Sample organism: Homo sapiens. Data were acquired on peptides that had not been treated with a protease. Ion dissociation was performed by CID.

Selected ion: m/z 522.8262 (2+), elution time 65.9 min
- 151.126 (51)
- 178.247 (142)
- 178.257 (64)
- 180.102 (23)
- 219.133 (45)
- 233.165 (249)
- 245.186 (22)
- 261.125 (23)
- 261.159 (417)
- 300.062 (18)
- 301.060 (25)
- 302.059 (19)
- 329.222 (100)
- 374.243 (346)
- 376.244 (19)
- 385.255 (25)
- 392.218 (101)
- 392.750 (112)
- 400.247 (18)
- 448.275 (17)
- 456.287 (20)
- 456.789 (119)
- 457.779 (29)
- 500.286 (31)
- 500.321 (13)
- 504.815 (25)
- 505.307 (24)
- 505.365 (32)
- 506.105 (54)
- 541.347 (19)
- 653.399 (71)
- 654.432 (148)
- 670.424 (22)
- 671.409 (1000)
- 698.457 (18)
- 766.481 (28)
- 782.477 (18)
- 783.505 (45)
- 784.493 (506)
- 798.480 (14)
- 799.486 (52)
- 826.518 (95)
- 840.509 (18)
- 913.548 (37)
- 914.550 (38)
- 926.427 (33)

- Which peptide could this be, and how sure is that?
  FLLPKVQSI 99%

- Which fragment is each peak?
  [(219.133, "y2+"), (233.165, "a2+"), (261.159, "b2+"), (374.243, "b3+"), (392.750, "y7++"), (448.275, "b8-H2O++"), (653.399, "y6-H2O+"), (671.409, "y6+"), (698.457, "b6+"), (766.481, "y7-H2O+"), (784.493, "y7+"), (826.518, "b7+"), (913.548, "b8+"), (914.550, "b8+ isotope")]

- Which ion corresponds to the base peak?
  The ion at m/z 671.409 is y6+, corresponding to the last 6 residues (PKVQSI), charge 1+.